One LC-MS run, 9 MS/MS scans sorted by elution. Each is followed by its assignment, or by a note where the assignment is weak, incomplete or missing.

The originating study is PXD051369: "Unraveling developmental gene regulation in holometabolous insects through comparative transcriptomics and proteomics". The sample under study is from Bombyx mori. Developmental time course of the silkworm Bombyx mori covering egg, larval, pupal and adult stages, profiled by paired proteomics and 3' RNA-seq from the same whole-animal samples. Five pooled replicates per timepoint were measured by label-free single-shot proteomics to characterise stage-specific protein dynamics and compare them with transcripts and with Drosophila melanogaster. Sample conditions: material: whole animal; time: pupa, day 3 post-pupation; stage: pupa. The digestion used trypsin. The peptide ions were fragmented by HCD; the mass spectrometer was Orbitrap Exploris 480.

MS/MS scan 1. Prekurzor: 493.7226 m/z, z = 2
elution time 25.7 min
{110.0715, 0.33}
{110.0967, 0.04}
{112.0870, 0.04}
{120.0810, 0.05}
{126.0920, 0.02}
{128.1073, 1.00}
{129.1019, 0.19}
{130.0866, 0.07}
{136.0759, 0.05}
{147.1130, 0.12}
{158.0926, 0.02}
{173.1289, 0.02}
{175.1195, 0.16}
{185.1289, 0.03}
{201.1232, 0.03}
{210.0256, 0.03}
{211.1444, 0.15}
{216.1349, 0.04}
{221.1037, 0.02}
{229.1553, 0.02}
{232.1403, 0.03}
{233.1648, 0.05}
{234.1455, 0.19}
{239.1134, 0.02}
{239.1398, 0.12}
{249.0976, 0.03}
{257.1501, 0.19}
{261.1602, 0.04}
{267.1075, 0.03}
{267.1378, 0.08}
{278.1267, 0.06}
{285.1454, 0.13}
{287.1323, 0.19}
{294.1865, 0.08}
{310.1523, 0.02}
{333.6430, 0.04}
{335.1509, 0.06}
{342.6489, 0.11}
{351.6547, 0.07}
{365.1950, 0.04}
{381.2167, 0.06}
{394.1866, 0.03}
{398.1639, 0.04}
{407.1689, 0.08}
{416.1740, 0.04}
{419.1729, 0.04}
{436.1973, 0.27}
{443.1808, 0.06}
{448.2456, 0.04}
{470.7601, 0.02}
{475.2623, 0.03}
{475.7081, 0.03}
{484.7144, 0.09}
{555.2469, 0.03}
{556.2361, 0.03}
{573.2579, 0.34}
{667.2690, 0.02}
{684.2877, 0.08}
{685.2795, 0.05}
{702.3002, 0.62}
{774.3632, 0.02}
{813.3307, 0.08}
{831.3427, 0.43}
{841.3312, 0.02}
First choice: [Acetyl]-LEEHTC[Carbamidomethyl]R 0.80 / [Acetyl]-IEEHTC[Carbamidomethyl]R 0.10
Peaks accounted for for the leading candidate: 128.1073 -> a1, 702.3002 -> y5, 831.3427 -> y6, 573.2579 -> y4, 110.0715 -> immonium H, 436.1973 -> y3, 287.1323 -> y4^2, 257.1501 -> a2, 175.1195 -> y1, 285.1454 -> b2, 342.6489 -> y5-H2O^2, 484.7144 -> precursor-H2O^2, 684.2877 -> y5-H2O, 407.1689 -> y6-H2O^2, 267.1378 -> b2-H2O, 813.3307 -> y6-H2O, 351.6547 -> y5^2, 278.1267 -> y4-H2O^2, 335.1509 -> y2, 685.2795 -> y5-NH3, 416.1740 -> y6^2, 112.0870 -> immonium R-NH3, 419.1729 -> y3-NH3, 249.0976 -> internal EH-H2O, 556.2361 -> y4-NH3, 555.2469 -> y4-H2O, 267.1075 -> internal EH, 239.1134 -> internal HT, 158.0926 -> y1-NH3, 221.1037 -> internal HT-H2O

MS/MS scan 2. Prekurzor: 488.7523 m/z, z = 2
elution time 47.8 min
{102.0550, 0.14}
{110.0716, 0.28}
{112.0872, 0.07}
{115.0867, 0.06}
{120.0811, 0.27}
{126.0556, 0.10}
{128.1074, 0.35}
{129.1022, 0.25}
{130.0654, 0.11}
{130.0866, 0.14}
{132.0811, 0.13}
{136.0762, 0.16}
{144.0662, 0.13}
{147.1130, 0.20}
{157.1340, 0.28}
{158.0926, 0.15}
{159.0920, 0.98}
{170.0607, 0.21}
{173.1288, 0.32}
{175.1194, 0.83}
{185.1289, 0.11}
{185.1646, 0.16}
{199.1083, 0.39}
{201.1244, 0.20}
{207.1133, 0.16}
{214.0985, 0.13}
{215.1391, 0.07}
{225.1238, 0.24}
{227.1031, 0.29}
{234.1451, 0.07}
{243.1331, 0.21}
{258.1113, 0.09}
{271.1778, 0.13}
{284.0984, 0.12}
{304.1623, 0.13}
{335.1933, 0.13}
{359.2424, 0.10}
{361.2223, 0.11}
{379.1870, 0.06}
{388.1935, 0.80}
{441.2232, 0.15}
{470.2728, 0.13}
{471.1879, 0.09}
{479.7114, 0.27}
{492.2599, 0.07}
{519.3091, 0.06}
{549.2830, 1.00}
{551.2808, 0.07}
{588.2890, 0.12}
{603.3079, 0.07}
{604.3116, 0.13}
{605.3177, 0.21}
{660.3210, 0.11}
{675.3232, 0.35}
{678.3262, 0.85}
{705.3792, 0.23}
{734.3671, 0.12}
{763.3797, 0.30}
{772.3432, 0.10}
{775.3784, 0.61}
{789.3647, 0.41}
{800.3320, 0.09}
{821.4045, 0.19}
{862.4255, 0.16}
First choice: LSPEGMSVR via the M+1 peak 0.99
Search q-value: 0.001
Peaks accounted for: 549.2830 -> y5, 678.3262 -> y6, 175.1194 -> y1, 388.1935 -> y7^2, 775.3784 -> y7, 173.1288 -> a2, 201.1244 -> b2, 158.0926 -> y1-NH3, 102.0550 -> immonium E, 660.3210 -> y6-H2O, 361.2223 -> y3, 492.2599 -> y4, 112.0872 -> immonium R-NH3, 379.1870 -> y7-H2O^2

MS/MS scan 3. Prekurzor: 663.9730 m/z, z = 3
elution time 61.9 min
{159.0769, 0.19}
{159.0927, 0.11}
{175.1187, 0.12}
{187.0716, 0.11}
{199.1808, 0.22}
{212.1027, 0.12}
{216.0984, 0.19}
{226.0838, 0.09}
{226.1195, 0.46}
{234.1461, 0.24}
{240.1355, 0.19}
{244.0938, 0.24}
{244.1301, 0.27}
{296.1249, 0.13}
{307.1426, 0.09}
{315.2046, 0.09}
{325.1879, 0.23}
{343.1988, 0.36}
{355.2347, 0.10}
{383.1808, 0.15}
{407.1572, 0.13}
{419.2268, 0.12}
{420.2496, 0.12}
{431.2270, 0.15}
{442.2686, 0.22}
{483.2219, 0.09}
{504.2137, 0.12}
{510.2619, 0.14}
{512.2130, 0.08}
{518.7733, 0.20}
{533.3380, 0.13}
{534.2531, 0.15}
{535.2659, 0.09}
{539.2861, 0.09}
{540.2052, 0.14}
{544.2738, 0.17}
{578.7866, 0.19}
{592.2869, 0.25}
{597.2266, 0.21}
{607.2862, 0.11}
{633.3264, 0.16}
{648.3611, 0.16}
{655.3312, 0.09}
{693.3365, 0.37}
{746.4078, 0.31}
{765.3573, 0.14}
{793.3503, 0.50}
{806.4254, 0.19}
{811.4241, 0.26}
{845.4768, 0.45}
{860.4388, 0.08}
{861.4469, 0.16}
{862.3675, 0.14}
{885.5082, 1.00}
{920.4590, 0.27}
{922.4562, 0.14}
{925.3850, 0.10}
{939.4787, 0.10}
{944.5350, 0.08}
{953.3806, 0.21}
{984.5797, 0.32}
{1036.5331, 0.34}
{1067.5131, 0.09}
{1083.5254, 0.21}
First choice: DASEHGPVC[Carbamidomethyl]PQYDLSVSK via the M+1 peak 0.99
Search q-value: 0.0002
Peaks accounted for: 793.3503 -> b8, 1036.5331 -> y9, 811.4241 -> y7, 234.1461 -> y2, 953.3806 -> b9, 597.2266 -> b6, 518.7733 -> y9^2, 159.0769 -> a2, 648.3611 -> y6, 540.2052 -> b5, 510.2619 -> y9-NH3^2, 922.4562 -> y8-NH3, 765.3573 -> a8, 533.3380 -> y5, 407.1572 -> internal QYD, 420.2496 -> y4, 504.2137 -> internal PQYD, 187.0716 -> b2, 925.3850 -> a9, 939.4787 -> y8, 315.2046 -> y3-H2O, 512.2130 -> a5

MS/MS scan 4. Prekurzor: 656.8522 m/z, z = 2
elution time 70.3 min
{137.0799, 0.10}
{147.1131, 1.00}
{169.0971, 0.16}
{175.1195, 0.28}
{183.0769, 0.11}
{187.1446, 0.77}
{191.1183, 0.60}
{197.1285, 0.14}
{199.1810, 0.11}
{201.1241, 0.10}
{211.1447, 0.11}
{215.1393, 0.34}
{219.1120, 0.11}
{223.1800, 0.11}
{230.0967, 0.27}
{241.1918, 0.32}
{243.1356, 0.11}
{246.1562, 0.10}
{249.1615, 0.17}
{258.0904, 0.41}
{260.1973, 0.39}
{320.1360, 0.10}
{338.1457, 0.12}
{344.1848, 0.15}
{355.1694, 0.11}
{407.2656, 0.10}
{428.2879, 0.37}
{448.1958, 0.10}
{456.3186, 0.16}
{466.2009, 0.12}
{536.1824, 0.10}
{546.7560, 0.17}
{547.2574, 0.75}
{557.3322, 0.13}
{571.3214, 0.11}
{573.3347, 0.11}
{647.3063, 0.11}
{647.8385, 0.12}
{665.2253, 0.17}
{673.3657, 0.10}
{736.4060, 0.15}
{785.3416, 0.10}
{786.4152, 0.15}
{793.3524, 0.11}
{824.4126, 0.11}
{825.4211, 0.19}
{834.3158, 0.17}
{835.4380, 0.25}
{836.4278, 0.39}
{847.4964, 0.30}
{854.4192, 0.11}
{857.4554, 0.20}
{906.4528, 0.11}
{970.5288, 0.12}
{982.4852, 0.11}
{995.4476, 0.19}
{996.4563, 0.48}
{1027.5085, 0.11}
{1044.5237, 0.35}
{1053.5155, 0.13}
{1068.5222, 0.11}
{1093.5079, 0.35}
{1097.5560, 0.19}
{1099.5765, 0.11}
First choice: [Acetyl]-LIGNHYNQALK 0.85
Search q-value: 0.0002
Peaks accounted for: 147.1131 -> y1, 260.1973 -> y2, 1044.5237 -> y9, 241.1918 -> a2, 736.4060 -> y6, 1053.5155 -> b9, 1027.5085 -> y9-NH3, 854.4192 -> b7, 982.4852 -> b8, 573.3347 -> y5

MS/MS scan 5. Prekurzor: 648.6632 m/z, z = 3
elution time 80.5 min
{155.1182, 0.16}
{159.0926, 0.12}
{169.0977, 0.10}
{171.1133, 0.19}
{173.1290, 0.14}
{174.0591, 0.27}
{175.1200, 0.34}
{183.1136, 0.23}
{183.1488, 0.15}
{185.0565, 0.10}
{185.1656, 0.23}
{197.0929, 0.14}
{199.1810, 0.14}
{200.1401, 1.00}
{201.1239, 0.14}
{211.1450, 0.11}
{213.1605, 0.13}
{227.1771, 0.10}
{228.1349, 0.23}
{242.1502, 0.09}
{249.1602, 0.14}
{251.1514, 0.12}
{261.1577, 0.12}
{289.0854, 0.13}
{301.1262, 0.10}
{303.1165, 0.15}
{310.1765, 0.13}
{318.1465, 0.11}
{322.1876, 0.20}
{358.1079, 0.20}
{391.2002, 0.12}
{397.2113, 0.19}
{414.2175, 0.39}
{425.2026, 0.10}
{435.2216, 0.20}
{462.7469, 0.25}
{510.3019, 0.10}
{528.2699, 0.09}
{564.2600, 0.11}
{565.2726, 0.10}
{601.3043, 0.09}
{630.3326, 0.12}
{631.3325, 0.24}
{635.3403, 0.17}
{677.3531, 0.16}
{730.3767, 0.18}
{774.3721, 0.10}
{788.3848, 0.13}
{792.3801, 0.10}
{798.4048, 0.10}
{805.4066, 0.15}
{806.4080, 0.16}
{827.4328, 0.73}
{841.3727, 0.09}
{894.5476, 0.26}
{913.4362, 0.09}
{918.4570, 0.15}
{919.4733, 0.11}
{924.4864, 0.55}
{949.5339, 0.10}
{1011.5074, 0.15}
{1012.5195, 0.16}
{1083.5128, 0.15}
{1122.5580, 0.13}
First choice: NLYLHYNTPPGYLSYK via the M+1 peak 0.99
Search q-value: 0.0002
Peaks accounted for: 200.1401 -> a2, 827.4328 -> y7, 924.4864 -> y8, 414.2175 -> y7^2, 462.7469 -> y8^2, 228.1349 -> b2, 397.2113 -> y3, 730.3767 -> y6, 918.4570 -> b7, 1122.5580 -> y10-NH3, 310.1765 -> y2, 391.2002 -> b3, 318.1465 -> internal PGY, 510.3019 -> y4

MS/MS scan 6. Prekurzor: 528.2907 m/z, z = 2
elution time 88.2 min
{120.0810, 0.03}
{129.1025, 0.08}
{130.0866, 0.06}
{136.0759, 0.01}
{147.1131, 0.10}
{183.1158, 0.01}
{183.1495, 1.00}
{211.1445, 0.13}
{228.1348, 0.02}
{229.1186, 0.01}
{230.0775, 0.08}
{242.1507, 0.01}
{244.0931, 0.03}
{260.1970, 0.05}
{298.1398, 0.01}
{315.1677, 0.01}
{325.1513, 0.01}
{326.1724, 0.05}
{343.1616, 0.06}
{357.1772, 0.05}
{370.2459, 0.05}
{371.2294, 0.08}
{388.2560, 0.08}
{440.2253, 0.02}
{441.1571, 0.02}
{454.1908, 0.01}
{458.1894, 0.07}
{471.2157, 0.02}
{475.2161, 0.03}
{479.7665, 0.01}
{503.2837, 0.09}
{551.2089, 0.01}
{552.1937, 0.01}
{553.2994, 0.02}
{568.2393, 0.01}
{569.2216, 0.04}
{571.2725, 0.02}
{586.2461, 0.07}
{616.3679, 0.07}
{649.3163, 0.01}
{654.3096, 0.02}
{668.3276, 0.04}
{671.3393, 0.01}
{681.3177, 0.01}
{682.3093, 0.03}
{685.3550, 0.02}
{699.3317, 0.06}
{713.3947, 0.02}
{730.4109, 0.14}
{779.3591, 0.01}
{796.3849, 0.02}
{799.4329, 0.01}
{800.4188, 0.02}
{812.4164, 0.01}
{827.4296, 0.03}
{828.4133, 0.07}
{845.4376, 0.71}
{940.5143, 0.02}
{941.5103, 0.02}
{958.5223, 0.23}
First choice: PIDNLDQLK 0.99
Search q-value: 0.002; Source protein: Transferrin (692564, O97158)
Peaks accounted for: 183.1495 -> a2, 845.4376 -> y7, 958.5223 -> y8, 730.4109 -> y6, 211.1445 -> b2, 147.1131 -> y1, 503.2837 -> y4, 129.1025 -> y1-H2O, 388.2560 -> y3, 371.2294 -> y3-NH3, 230.0775 -> internal DN, 458.1894 -> internal DNLD, 616.3679 -> y5, 828.4133 -> y7-NH3, 130.0866 -> y1-NH3, 343.1616 -> internal IDN, 260.1970 -> y2, 357.1772 -> internal LDQ, 370.2459 -> y3-H2O, 326.1724 -> b3, 668.3276 -> b6, 244.0931 -> internal DQ, 827.4296 -> y7-H2O, 553.2994 -> b5, 796.3849 -> b7, 940.5143 -> y8-H2O, 228.1348 -> internal NL, 779.3591 -> b7-NH3, 229.1186 -> internal ID, 242.1507 -> internal QL, 479.7665 -> y8^2

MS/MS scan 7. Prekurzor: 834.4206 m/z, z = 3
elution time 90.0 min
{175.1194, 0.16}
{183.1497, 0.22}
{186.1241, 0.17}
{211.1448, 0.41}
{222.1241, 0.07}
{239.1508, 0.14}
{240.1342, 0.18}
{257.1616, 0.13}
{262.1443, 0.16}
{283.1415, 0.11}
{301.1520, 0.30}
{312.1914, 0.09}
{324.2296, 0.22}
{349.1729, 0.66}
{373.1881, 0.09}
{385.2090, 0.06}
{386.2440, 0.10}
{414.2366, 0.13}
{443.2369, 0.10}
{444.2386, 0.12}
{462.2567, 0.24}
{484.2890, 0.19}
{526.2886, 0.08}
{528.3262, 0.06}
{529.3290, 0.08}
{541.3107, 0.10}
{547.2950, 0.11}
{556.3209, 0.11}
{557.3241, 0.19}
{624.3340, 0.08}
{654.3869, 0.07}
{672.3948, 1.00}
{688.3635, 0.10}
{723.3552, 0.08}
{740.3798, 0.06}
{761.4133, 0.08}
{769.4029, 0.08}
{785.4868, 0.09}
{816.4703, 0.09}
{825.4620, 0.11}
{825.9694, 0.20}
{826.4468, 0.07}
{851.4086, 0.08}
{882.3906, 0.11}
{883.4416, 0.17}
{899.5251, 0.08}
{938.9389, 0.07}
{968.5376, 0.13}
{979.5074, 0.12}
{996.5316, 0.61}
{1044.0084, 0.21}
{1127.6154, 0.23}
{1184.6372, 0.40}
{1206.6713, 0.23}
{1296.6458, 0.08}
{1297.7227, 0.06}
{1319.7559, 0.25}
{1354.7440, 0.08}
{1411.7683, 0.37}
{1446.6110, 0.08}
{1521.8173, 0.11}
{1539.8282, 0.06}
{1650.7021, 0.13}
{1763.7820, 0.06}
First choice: GKDIPLIIGFTNSEC[Carbamidomethyl]HMFQHR via the M+1 peak 0.90
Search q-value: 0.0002; Source protein: Carboxylic ester hydrolase (JHE, Q8WSJ5)
Peaks accounted for: 301.1520 -> b3, 1044.0084 -> y17^2, 883.4416 -> b16-NH3^2, 186.1241 -> b2, 175.1194 -> y1, 414.2366 -> b4, 1650.7021 -> y13, 283.1415 -> b3-H2O, 882.3906 -> y14^2, 386.2440 -> a4, 1446.6110 -> y11, 938.9389 -> y15^2, 1763.7820 -> y14

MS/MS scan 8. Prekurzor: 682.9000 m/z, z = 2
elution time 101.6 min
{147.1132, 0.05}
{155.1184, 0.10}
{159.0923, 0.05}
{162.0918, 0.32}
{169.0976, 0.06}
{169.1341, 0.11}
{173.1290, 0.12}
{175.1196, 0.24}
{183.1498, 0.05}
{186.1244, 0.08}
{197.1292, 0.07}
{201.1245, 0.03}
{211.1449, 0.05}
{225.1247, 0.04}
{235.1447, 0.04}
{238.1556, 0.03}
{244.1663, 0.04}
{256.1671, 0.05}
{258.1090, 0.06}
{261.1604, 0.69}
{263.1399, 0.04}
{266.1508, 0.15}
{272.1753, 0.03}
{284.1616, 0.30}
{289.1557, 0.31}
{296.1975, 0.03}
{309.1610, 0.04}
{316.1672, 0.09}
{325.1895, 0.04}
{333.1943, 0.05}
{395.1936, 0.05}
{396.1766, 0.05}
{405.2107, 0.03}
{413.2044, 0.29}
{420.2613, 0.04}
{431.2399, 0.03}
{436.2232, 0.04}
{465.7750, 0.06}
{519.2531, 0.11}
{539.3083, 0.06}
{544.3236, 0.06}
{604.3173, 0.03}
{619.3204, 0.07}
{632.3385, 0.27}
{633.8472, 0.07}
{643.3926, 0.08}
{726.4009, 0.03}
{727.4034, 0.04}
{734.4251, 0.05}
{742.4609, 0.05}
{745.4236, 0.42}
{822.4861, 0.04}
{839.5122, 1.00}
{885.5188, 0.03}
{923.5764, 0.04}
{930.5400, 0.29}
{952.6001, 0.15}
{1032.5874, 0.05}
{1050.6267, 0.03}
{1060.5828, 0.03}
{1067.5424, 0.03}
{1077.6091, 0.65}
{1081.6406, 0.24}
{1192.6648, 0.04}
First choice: [Acetyl]-LQELPVVLQQR 0.85
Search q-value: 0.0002
Peaks accounted for: 839.5122 -> y7, 284.1616 -> b2, 413.2044 -> b3, 175.1196 -> y1, 1081.6406 -> y9, 952.6001 -> y8, 266.1508 -> b2-H2O, 643.3926 -> y5, 544.3236 -> y4, 256.1671 -> a2, 396.1766 -> b3-NH3, 395.1936 -> b3-H2O, 742.4609 -> y6, 822.4861 -> y7-NH3, 420.2613 -> y7^2, 1192.6648 -> y10-NH3, 296.1975 -> internal PVV, 431.2399 -> y3

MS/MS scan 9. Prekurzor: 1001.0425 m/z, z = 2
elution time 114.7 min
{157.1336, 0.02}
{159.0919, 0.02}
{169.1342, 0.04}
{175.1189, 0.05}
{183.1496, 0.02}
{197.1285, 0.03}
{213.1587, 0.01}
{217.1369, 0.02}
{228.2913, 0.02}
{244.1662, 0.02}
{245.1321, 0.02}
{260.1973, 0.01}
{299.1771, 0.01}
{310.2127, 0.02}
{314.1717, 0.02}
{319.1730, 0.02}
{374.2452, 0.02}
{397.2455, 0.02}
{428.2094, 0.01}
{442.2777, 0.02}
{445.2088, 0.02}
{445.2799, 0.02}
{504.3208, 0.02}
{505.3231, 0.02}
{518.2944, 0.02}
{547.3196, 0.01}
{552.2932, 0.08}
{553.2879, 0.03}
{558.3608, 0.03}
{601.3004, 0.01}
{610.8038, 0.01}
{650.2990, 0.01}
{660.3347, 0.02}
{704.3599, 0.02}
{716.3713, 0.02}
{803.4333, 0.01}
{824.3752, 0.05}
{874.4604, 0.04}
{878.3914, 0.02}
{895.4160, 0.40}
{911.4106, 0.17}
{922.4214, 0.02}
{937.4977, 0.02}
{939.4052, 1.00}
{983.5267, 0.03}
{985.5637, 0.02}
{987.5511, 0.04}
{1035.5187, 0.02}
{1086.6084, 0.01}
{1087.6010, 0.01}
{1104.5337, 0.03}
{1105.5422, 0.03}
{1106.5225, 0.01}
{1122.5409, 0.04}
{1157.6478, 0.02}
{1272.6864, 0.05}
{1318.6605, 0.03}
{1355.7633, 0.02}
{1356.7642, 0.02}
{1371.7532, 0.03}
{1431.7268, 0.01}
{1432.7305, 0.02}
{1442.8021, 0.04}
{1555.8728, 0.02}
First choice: LMAEIAVDAVLAVADLETR via the M+1 peak 0.90
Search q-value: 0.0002; Source protein: T-complex protein 1 subunit epsilon (101743807, A0A8R1WPM8)
Peaks accounted for: 175.1189 -> y1, 1272.6864 -> y12, 874.4604 -> y8, 1442.8021 -> y14, 987.5511 -> y9, 1371.7532 -> y13, 445.2088 -> b4, 245.1321 -> b2, 217.1369 -> a2, 518.2944 -> y4, 704.3599 -> y6, 1157.6478 -> y11, 1555.8728 -> y15, 803.4333 -> y7, 1086.6084 -> y10